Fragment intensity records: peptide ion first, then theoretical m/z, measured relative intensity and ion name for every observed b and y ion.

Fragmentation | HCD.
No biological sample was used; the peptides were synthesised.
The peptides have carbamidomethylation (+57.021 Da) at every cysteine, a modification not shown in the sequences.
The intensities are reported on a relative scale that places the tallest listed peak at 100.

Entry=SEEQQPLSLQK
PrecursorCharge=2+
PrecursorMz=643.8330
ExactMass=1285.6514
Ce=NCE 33
#mass	Height %	label
147.11	14	y1
217.08	37	b2
275.17	15	y2
343.22	2	y6++
346.12	12	b3
388.26	9	y3
474.18	8	b4
475.29	23	y4
588.37	8	y5
602.24	5	b5
685.42	100	y6
813.48	4	y7
941.54	5	y8
1070.58	12	y9

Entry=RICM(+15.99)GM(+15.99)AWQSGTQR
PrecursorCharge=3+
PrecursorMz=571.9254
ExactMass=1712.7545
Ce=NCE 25
#mass	Height %	label
175.12	4	y1
303.18	4	y2
317.64	10	b5++
338.67	6	y6++
391.16	38	b6++
404.23	4	y3
426.68	21	b7++
430.22	4	b3
431.71	12	y7++
461.25	27	y4
519.72	37	b8++
548.28	100	y5
577.26	4	b4
583.75	12	b9++
627.26	10	b10++
634.28	19	b5
676.34	100	y6
781.32	29	b6
852.35	79	b7
862.42	21	y7
933.45	13	y8
1038.43	17	b8

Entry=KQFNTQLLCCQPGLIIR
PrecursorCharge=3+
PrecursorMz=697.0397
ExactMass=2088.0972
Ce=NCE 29
#mass	Height %	label
175.12	8	y1
288.20	6	y2
334.73	15	y6++
374.19	4	b6++
401.29	8	y3
404.23	1	b3
430.73	6	b7++
478.77	4	y8++
487.28	1	b8++
514.37	2	y4
518.27	2	b4
558.79	8	y9++
567.29	2	b9++
571.39	8	y5
615.33	2	y10++
619.32	3	b5
647.31	2	b10++
668.45	100	y6
711.34	1	b11++
747.38	16	b6
796.50	15	y7
843.44	4	y14++
860.46	24	b7
956.53	29	y8
973.55	20	b8
1116.57	30	y9
1133.58	7	b9
1229.65	5	y10
1293.61	2	b10
1421.67	3	b11